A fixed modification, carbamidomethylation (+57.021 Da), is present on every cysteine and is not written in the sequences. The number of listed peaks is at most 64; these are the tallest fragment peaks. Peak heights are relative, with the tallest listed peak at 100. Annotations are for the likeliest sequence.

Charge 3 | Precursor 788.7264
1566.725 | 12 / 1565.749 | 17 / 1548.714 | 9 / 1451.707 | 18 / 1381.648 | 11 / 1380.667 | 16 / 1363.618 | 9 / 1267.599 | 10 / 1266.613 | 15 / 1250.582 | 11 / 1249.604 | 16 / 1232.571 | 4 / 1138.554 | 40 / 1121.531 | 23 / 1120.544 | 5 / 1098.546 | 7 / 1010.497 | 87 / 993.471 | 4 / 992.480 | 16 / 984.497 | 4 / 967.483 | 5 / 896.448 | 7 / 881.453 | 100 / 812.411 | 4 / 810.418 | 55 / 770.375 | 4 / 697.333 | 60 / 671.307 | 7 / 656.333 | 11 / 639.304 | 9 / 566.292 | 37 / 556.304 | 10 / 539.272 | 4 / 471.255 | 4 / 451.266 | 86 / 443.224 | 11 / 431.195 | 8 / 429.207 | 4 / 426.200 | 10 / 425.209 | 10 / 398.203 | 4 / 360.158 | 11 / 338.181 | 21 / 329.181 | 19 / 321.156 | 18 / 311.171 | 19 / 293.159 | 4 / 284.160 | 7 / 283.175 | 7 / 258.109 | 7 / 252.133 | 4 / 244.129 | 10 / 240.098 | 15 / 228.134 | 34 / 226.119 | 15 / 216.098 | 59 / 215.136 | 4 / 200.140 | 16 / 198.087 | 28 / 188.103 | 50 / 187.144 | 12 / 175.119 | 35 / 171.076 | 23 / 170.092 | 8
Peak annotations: 175.12: y1 +R, 338.18: y2 +Y, 451.27: y3 +I, 566.29: y4 +D, 697.33: y5 +M, 810.42: y6 +L, 881.45: y7 +A, 1010.50: y8 +E, 1138.55: y9 +Q, 1266.61: y10 +Q, 1380.67: y11 +N, 1565.75: y13 +NA, 216.10: b2 +NT, 329.18: b3 +L, 443.22: b4 +N, 556.30: b5 +I, 1098.55: b10, 321.16: y2-17, 992.48: y8-18, 993.47: y8-17, 1120.54: y9-18, 1121.53: y9-17, 1363.62: y11-17, 1548.71: y13-17, 198.09: b2-18, 311.17: b3-18, 425.21: b4-18, 426.20: b4-17, 896.45: b8-17, 967.48: b9-17, 188.10: a2, 200.14: int(LN-28), 228.13: int(LN), 240.10: int(QE-18), 244.13: int(DK), 258.11: int(QE), 360.16: int(LMD), 429.21: int(DKNA), 431.20: int(ALMD), 471.26: int(NIDK)
Candidate: NTLNIDKNANQQEALMDIYR - 0.99
PTMs: none; Precursor mass error: +1.4 ppm; Explained intensity: 82%; Backbone bonds with an ion: 16 of 19

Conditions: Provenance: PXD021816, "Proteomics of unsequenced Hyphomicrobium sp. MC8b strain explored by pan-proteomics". The sample analysed here came from Hyphomicrobium sp. MC8b. Cell pellets lysed in LDS buffer with bead beating; short SDS-PAGE, single gel band in-gel trypsin digestion; nanoLC C18 90-min gradient on Q Exactive HF, Top20 data-dependent HCD, label-free quantification. Experimental condition: strain: MC8b; material: cells; medium: mineral minimal medium; time: exponential phase; genome: PRJEB40967. Digestion was done with trypsin. Instrument used: Q Exactive HF.